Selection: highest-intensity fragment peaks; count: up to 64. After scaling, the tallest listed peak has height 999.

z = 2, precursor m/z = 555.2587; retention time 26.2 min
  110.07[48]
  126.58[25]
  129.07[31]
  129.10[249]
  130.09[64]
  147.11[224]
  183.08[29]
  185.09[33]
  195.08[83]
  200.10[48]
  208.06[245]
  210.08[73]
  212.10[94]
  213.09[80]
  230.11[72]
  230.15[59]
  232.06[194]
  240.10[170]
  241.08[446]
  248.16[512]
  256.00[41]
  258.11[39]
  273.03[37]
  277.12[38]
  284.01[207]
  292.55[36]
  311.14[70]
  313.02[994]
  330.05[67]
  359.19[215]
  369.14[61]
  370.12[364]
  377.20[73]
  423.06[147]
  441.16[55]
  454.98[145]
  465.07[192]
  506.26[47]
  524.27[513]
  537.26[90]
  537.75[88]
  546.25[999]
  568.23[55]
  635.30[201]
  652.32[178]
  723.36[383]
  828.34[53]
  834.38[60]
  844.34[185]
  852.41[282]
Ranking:
* QEEAQFETK - 99%
PTMs: none
Chemical formula: C47H72N12O19
Calculated monoisotopic mass: 1108.5037 Da
Mass error: -0.7 ppm
Share of listed intensity explained: 64%
Bond coverage: 7 of 8
Source protein: Selenoprotein F (SELENOF, O60613)
Neutral mass: 1108.503 Da
Order taken from the database: Q1-E2
Fragment assignments: y1-18 = 129.10, y1-17 = 130.09, y1 = 147.11, internal-AQ = 200.10, a2 = 230.11, y2-18 = 230.15, b2-18 = 240.10, b2-17 = 241.08, y2 = 248.16, b2 = 258.11, internal-FE = 277.12, y3-18 = 359.19, b3-18 = 369.14, b3-17 = 370.12, y3 = 377.20, b4-17 = 441.16, y4-18 = 506.26, y4 = 524.27, precursor-18^2 = 546.25, b5-18 = 568.23, y5-17 = 635.30, y5 = 652.32, y6 = 723.36, y7-18 = 834.38, b7-18 = 844.34, y7 = 852.41

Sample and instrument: The sample material stems from Homo sapiens. Fragment ions were generated by HCD.